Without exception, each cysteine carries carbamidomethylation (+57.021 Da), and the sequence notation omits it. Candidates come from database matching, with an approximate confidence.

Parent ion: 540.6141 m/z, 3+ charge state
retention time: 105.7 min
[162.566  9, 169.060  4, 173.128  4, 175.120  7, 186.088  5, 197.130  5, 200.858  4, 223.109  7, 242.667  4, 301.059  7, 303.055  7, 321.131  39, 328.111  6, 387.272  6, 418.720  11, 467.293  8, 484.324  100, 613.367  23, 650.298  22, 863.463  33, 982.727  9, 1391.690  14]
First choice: GQEDTILSYEPVIR
How sure: 0.90
Other contenders: none in contention
Mods: none; Elemental formula: C71H114N18O25; Calculated monoisotopic mass: 1618.8203 Da; Precursor mass error: +0.1 ppm; Backbone bonds with an ion: 6 of 13; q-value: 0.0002; Residues whose order the peaks leave open: G1-Q2, E3-L7, S8-Y9, V12-I13
Ions assigned: 484.324 (y4), 863.463 (y7), 613.367 (y5), 467.293 (y4-NH3), 175.120 (y1), 387.272 (y3), 197.130 (int. PV), 186.088 (b2), 242.667 (y4++), 169.060 (b2-NH3)

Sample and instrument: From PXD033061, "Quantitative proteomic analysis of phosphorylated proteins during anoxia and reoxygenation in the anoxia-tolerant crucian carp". The sample was prepared from Carassius carassius. Sample details: material: brain; extract: phosphopeptides (TiO2 enrichment). Digest: trypsin. The instrument was Q Exactive.